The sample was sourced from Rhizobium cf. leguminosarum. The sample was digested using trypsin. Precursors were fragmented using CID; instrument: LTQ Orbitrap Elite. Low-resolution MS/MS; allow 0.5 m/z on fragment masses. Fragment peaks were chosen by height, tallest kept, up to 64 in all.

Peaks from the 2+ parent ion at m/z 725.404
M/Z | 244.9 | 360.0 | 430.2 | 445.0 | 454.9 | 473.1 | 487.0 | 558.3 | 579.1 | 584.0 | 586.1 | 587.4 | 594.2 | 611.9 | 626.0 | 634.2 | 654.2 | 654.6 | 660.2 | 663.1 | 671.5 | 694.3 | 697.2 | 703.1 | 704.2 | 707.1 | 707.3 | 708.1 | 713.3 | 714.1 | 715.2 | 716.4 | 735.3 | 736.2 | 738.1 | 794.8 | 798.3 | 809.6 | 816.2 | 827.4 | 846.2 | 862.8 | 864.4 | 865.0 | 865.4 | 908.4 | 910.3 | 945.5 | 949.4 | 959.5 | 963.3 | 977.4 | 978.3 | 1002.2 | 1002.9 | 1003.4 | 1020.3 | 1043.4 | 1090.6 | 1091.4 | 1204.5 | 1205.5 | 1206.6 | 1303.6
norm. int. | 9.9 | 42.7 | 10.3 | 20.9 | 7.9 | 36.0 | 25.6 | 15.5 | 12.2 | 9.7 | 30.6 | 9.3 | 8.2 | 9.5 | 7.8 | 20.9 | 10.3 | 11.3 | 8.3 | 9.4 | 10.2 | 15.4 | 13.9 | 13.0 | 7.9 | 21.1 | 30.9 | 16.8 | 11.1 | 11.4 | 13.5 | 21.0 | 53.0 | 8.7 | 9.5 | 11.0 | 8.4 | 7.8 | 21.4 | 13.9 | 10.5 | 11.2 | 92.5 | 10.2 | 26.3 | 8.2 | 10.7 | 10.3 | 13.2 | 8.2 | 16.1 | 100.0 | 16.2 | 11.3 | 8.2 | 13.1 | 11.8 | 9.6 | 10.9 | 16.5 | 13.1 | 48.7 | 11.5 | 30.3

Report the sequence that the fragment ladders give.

Precursor: m/z 725.404; charge: 2+; neutral mass: 1448.793 Da.

y ions read from the C-terminal end; the starting point is water plus a proton (19.018):
y(n) 430.2: +411.2 = an unresolved gap
y(n) 487.0: +56.8 = G
y(n) 634.2: +147.2 = F
y(n) 735.3: +101.1 = T
y(n) 864.4: +129.1 = E
y(n) 977.4: +113.0 = L/I
y(n) 1090.6: +113.2 = L/I
y(n) 1205.5: +114.9 = D
What is left from the last y ion to MH+: 244.3 = maybe D + E, or F + P, or L/I + M, or M(+15.99) + P; order not shown

In the b series, reading runs from the N-terminus and begins at a proton (1.007):
b2 244.9: +243.9 = maybe D + E, or F + P, or L/I + M, or M(+15.99) + P; order not shown
b3 360.0: +115.1 = D
b4 473.1: +113.1 = L/I
b5 586.1: +113.0 = L/I
b6 715.2: +129.1 = E
b7 816.2: +101.0 = T
b8 963.3: +147.1 = F
b9 1020.3: +57.0 = G
b10 1091.4: +71.1 = A
b11 1204.5: +113.1 = L/I
b12 1303.6: +99.1 = V
Taking water and the last b ion from MH+ leaves 128.2 = K/Q

Reading, N- to C-terminus: {243.9}DLLETFGALV(K/Q) (unresolved stretches are given as masses). Any L could be I.

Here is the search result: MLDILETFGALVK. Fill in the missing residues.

The gap of 243.9 is ML, calculated 244.125.
The peptide's calculated mass is 1448.795 Da.

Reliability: 0.99
Matched peaks:
* 430.2 = y4
* 487.0 = y5 +G
* 634.2 = y6 +F
* 735.3 = y7 +T
* 864.4 = y8 +E
* 977.4 = y9 +L
* 1090.6 = y10 +I
* 1205.5 = y11 +D
* 244.9 = b2 +ML
* 360.0 = b3 +D
* 473.1 = b4 +I
* 586.1 = b5 +L
* 715.2 = b6 +E
* 816.2 = b7 +T
* 963.3 = b8 +F
* 1020.3 = b9 +G
* 1091.4 = b10 +A
* 1204.5 = b11 +L
* 1303.6 = b12 +V
* 959.5 = y9-H2O
* 454.9 = b4-H2O
* 697.2 = b6-H2O
* 798.3 = b7-H2O
* 445.0 = a4
* 558.3 = a5
* 716.4 = precursor-H2O²⁺
* 736.2 = y7 M+1
* 978.3 = y9 M+1
* 1206.6 = y11 M+1